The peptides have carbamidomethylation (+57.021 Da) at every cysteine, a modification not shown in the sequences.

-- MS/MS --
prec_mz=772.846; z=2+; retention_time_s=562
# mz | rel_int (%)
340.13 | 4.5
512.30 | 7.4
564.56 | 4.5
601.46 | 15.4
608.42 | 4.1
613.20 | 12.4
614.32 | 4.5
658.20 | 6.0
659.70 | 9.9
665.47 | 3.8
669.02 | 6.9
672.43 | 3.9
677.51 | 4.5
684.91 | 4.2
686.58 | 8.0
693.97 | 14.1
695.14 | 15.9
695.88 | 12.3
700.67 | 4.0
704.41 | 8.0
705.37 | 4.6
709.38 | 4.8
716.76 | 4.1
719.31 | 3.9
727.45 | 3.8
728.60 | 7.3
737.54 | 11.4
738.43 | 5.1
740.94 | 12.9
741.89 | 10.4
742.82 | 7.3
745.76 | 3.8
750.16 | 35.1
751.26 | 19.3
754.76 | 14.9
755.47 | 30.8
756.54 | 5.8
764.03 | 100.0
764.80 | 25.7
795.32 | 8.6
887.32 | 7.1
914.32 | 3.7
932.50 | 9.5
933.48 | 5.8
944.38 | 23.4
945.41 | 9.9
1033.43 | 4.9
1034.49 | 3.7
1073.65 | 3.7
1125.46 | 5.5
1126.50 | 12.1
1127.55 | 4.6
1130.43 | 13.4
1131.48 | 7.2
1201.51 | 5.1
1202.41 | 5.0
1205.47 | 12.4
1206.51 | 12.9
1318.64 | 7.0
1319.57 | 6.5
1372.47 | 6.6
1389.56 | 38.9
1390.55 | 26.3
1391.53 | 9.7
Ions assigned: 340.13 -> y3 +LAH; 512.30 -> y5 +GD; 613.20 -> y6 +T; 750.16 -> y7 +H; 887.32 -> y8 +H; 944.38 -> y9 +G; 1130.43 -> y11 +GE; 1201.51 -> y12 +A; 601.46 -> y12(2+); 665.47 -> y13(2+) +Q; 693.97 -> y14(2+) +G; 737.54 -> y15(2+) +S; 658.20 -> b8; 795.32 -> b9 +H; 1033.43 -> b11 +HT; 1205.47 -> b13 +GD; 1318.64 -> b14 +L; 659.70 -> b14(2+); 1389.56 -> b15 +A; 914.32 -> b10-18; 1372.47 -> b15-17; 764.03 -> prec-18(2+); 614.32 -> y6 M+1; 751.26 -> y7 M+1; 945.41 -> y9 M+1; 1034.49 -> b11 M+1; 1131.48 -> y11 M+1; 1319.57 -> b14 M+1; 1390.55 -> b15 M+1
Interpretation: ASGQAGEGHHTGDLAH
Est. probability: 99%
Modifications: none
Chemical formula: C62H93N23O24
Bond coverage: 13 of 15
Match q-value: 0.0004
Precursor neutral mass: 1543.677 Da
Peptide ends: one end was not made by the enzyme
Residues the ladder does not order: G6-E7, G12-D13

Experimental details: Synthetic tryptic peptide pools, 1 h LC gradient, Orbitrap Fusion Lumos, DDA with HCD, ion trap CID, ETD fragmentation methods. Recorded for this sample: run type: standard; material: synthetic tryptic peptide pool. Fragmentation = CID. MS2 resolution: low (0.5 m/z tolerance). No biological sample was used; the peptides were synthesised.